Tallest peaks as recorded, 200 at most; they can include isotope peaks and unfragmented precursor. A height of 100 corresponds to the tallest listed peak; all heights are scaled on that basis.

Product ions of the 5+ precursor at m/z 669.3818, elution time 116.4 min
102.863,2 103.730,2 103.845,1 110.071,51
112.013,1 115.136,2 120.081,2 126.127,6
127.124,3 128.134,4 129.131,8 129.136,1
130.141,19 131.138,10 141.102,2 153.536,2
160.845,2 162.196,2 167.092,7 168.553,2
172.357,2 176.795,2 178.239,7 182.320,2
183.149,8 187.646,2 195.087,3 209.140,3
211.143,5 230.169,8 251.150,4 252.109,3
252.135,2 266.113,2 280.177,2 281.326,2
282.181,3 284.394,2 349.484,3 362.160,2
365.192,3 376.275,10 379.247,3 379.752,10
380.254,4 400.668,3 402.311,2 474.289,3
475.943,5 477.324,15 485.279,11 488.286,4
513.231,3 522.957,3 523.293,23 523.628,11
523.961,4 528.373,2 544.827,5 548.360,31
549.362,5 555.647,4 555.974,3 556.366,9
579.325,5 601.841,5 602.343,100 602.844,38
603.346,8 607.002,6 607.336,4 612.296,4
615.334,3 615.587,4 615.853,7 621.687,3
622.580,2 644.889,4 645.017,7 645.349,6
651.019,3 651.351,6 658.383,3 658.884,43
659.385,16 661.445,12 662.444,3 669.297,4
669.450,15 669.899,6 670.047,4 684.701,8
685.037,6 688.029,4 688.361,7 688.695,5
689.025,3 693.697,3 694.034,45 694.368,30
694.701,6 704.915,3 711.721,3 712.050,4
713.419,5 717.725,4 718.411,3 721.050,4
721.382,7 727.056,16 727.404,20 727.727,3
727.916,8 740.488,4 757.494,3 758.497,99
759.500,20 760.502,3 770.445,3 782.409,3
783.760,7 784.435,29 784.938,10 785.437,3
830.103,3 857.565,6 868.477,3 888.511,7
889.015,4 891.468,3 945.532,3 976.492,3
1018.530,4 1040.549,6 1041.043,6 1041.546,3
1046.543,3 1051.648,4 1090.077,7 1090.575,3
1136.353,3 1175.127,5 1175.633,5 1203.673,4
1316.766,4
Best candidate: [+229.1629]-SDK[+229.1629]WIDIHNPATNEVIGHVPLATK[+229.1629], 99%
Modifications: a TMT 6/10/11-plex tag on the N-terminus, a TMT 6/10/11-plex tag on K3 and a TMT 6/10/11-plex tag on K24
Formula: C143[13C]12H247N36[15N]3O42
Calculated monoisotopic mass: 3341.8704 Da
Precursor mass error: +0.6 ppm
Explained intensity: 75%
Source protein: methylmalonate-semialdehyde dehydrogenase (CoA acylating) (ALDH6A1, A0ABI8AAA9)
Taxon: Felis catus
Measured neutral mass: 3341.873 Da
Marked peaks:
- b6(2+), 602.343
- y5, 758.497
- immonium H, 110.071
- b14(3+), 694.034
- b7(2+), 658.884
- b6(2+)+i, 602.844
- y3, 548.360
- b14(3+)+i, 694.368
- b9(2+), 784.435
- b9(3+), 523.293
- y5+i, 759.500
- tag reporter, 130.141
- b7(2+)+i, 659.385
- b15(3+), 727.056
- y2, 477.324
- y4, 661.445
- b9(3+)+i, 523.628
- b8(3+), 485.279
- y1, 376.275
- y5(2+), 379.752
- b9(2+)+i, 784.938
- tag reporter, 131.138
- internal PL-CO, 183.149
- tag reporter, 129.131
- b6(2+)+2i, 603.346
- whole tag, 230.169
- b17(3+), 783.760
- internal GH-CO, 167.092
- y15(2+), 888.511
- b15(2+), 1090.077
- b13(3+)+i, 651.351
- tag reporter, 126.127
- b14(2+)+i, 1041.043
- y6, 857.565
- b14(3+)+2i, 694.701
- b14(2+), 1040.549
- b17(2+), 1175.127
- b11(3+), 579.325
- y3+i, 549.362
- internal PL, 211.143
- b5(2+), 544.827
- b17(2+)+i, 1175.633
- b9(3+)+2i, 523.961
- y15(2+)+i, 889.015
- internal IH, 251.150
- tag reporter, 128.134
- internal PATNEV, 612.296
- y5(2+)+i, 380.254
- b7, 1316.766
- b6, 1203.673
- b10(3+), 555.647
- b4(2+), 488.286
- y8, 1051.648
- y5-H2O, 740.488
- internal PATNE, 513.231
- internal PLA, 282.181
- y4+i, 662.444
- b8-H2O(2+), 718.411
- b9(2+)+2i, 785.437
- internal HN, 252.109
- internal IHN, 365.192
- b15(2+)+i, 1090.575
- b14(2+)+2i, 1041.546
- b11(2+), 868.477
- b13(3+), 651.019
- internal GH, 195.087
- y5+2i, 760.502
- y16(2+), 945.532
- tag reporter, 127.124
- tag reporter, 129.136

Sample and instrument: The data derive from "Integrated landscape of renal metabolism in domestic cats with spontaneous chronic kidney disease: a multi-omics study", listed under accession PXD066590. The sample under study is from Felis catus. Proteolysis was carried out with trypsin. Measurements were performed with Orbitrap Fusion Lumos as the instrument.